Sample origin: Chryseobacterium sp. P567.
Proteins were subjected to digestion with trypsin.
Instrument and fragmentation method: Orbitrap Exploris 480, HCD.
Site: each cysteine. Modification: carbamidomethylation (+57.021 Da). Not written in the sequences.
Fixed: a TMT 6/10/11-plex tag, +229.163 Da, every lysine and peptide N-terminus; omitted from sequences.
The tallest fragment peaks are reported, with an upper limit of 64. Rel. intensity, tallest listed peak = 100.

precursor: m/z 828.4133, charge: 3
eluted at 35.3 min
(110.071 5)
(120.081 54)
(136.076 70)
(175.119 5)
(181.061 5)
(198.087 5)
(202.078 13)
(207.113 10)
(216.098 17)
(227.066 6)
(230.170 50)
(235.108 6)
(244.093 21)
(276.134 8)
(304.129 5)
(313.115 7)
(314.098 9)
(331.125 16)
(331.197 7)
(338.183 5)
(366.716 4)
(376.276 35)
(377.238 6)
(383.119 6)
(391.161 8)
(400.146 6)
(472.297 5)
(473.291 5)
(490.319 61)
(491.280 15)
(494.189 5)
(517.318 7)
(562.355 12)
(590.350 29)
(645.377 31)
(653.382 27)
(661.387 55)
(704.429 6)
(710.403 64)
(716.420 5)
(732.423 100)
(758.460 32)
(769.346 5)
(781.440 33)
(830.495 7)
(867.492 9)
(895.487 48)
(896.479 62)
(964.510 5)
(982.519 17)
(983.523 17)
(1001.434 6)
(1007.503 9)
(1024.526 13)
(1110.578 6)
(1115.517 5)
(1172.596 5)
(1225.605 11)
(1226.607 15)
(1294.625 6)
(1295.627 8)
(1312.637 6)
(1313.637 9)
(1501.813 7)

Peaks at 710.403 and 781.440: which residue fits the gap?
The gap amounts to 71.037; the matching residue is alanine (A) at residue mass 71.037.

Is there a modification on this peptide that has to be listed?
None to report.

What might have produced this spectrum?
{"FNVAAYSQDSFQDAGYNK": "99%"}

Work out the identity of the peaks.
{"Imm-F": 120.081, "Imm-Y": 136.076, "internal SQ-H2O": 198.087, "internal AY-CO": 207.113, "internal SQ": 216.098, "whole tag": 230.170, "internal AY": 235.108, "internal QD": 244.093, "internal FQ": 276.134, "internal SQD-H2O": 313.115, "internal SQD": 331.125, "y1": 376.276, "b1": 377.238, "internal FQD": 391.161, "y2-NH3": 473.291, "y2": 490.319, "b2": 491.280, "internal YSQD": 494.189, "a3": 562.355, "b3": 590.350, "y3": 653.382, "b4": 661.387, "a5": 704.429, "y4": 710.403, "b5": 732.423, "y5": 781.440, "a6": 867.492, "b6": 895.487, "b7-H2O": 964.510, "b7": 982.519, "b7 isotope": 983.523, "y7-NH3": 1007.503, "y7": 1024.526, "b8": 1110.578, "b9": 1225.605, "b9 isotope": 1226.607, "b10-H2O": 1294.625, "b10-H2O isotope": 1295.627, "b10": 1312.637, "b10 isotope": 1313.637}

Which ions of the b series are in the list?
b1, b2, b3, b4, b5, b6, b7, b8, b9 and b10.